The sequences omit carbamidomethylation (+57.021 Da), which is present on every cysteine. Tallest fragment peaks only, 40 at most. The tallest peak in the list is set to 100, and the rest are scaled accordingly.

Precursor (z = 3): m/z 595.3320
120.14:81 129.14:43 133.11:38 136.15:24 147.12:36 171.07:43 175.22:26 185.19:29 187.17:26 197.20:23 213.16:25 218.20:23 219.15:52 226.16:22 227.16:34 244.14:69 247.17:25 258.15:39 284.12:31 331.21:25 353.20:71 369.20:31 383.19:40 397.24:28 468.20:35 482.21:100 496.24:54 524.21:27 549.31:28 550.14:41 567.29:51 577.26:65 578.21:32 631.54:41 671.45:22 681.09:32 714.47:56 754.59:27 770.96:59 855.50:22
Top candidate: DQIDDVDKALLNLLAK
Match confidence: 0.99
Calculated mass: 1782.9727 Da | Mass error: +0.8 ppm | Cleavages seen: 8 of 15 | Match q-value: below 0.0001 | Observed mass: 1782.974 Da | Residues the ladder does not order: D1-Q2, D4-V6, D7-K8, A9-L10, L11-L13
Assigned peaks:
129.14  y1-H2O
147.12  y1
218.20  y2
226.16  b2-H2O
244.14  b2
331.21  y3
550.14  y10++
671.45  y6
714.47  y13++
770.96  y14++
855.50  y8

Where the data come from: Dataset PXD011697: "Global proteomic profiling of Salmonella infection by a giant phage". Taxonomy: Salmonella phage SPN3US. Sample details: material: cells; medium: M9CA medium with glucose. Proteins were proteolysed with trypsin. Note that the instrument was Orbitrap Fusion Lumos. Low-resolution MS/MS; allow 0.5 m/z on fragment masses.